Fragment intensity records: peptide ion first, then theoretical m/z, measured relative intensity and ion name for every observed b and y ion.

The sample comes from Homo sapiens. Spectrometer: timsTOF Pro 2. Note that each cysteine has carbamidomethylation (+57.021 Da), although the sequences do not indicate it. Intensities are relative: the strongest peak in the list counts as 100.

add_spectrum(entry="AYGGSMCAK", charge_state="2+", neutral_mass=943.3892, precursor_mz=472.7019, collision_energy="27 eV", mz=np.array([710.2960, 378.1806, 653.2745, 873.3593, 596.2531, 509.2210, 567.2231, 292.1292]), ab=np.array([100, 14, 8, 6, 6, 5, 3, 3]), annotation=["y7", "y3", "y6", "y8", "y5", "y4", "b6", "b3"])

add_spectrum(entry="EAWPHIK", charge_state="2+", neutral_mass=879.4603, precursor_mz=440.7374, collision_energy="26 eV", mz=np.array([494.3085, 680.3879, 397.2558, 751.4250, 621.2780, 734.3621, 484.2191, 260.1969, 387.1663]), ab=np.array([100, 24, 20, 11, 4, 4, 3, 2, 1]), annotation=["y4", "y5", "y3", "y6", "b5", "b6", "b4", "y2", "b3"])

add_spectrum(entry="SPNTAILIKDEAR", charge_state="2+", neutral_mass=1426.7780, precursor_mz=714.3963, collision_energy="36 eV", mz=np.array([584.3038, 400.1827, 1028.6099, 490.2256, 957.5728, 731.4046, 697.3879, 375.1987, 1053.5939, 844.4887, 618.3206, 1182.6365, 471.2198, 1129.6576, 246.1561, 1243.7004]), ab=np.array([100, 92, 83, 81, 75, 61, 58, 55, 51, 50, 49, 41, 39, 38, 28, 25]), annotation=["b6", "b4", "y9", "y4", "y8", "y6", "b7", "y3", "b10", "y7", "y5", "b11", "b5", "y10", "y2", "y11"])

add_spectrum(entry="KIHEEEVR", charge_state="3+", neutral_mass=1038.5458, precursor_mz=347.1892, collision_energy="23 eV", mz=np.array([399.6907, 661.3151, 532.2725, 274.1874, 403.2299, 456.2327, 798.3741, 242.1863, 379.2452, 766.3730]), ab=np.array([100, 85, 70, 48, 44, 28, 15, 13, 13, 3]), annotation=["y6 2+", "y5", "y4", "y2", "y3", "y7 2+", "y6", "b2", "b3", "b6"])

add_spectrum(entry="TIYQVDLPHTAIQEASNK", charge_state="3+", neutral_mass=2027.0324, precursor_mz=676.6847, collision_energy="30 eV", mz=np.array([506.2609, 605.3293, 907.4576, 676.3260, 654.8489, 1195.6066, 961.4949, 761.8967, 378.2024, 825.9259, 598.3069, 712.3624, 620.3220, 419.2249, 548.2675, 720.3563]), ab=np.array([100, 89, 84, 78, 77, 69, 68, 66, 61, 59, 53, 47, 42, 41, 41, 28]), annotation=["b4", "b5", "y16 2+", "y6", "y12 2+", "y11", "y9", "y14 2+", "b3", "y15 2+", "y11 2+", "y13 2+", "b11 2+", "y4", "y5", "b6"])

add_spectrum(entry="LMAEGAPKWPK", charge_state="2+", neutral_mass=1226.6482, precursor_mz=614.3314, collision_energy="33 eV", mz=np.array([983.5309, 655.3926, 573.2701, 445.2115, 244.1656, 783.4512, 430.2449, 558.3398, 798.4178, 726.4297, 245.1318, 316.1689, 670.3229, 984.4971, 912.4938, 1114.5714]), ab=np.array([100, 88, 78, 77, 76, 64, 60, 53, 50, 49, 48, 44, 41, 39, 35, 21]), annotation=["y9", "y5", "b6", "b4", "y2", "y7", "y3", "y4", "b8", "y6", "b2", "b3", "b7", "b9", "y8", "y10"])